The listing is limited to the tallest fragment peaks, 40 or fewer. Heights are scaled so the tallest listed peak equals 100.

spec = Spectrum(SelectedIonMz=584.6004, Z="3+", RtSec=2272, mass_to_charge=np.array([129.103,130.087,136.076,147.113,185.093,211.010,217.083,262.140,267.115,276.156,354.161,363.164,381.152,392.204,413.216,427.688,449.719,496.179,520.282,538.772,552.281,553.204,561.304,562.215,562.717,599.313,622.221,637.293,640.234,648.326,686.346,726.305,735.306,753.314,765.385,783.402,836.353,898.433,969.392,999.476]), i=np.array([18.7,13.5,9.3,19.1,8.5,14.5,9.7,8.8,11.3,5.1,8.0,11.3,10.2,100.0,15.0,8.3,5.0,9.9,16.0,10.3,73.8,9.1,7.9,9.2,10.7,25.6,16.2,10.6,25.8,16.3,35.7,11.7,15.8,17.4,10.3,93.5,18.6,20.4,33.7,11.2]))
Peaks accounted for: y7++ (392.204) | y7 (783.402) | y6 (686.346) | b9 (969.392) | b6 (640.234) | y5 (599.313) | y8 (898.433) | y1 (147.113) | y1-H2O (129.103) | b8-H2O (836.353) | b7 (753.314) | b6-H2O (622.221) | b7-H2O (735.306) | y3 (413.216) | y1-NH3 (130.087) | y9 (999.476) | int PSSVHE (637.293) | y7-H2O (765.385) | b3 (381.152) | b4 (496.179) | int TD (217.083) | b5 (553.204) | int PS (185.093) | b8++ (427.688) | y2 (276.156) | y8++ (449.719)
Assignment: DQHN(+0.98)GSLTDPSSVHEK (firm, 98%)
Mods: deamidation on N4
Elemental formula: C71H110N22O30
Calculated monoisotopic mass: 1750.7758 Da
Mass error: +2.0 ppm
Share of listed intensity explained: 72%
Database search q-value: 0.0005
From protein: Vacuole membrane protein 1 (Vmp1, Q99KU0)
Position in protein: 18-33
Species: Mus musculus
Measured neutral mass: 1750.779 Da
Order not shown by the fragments: D1-H3, S12-V13

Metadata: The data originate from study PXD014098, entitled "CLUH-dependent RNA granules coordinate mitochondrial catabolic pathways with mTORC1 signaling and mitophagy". Species sampled: Mus musculus. Sample conditions: material: primary hepatocytes; genotype: liver-specific Cluh knockout. The proteins had been digested by trypsin. Acquired on Q Exactive with HCD.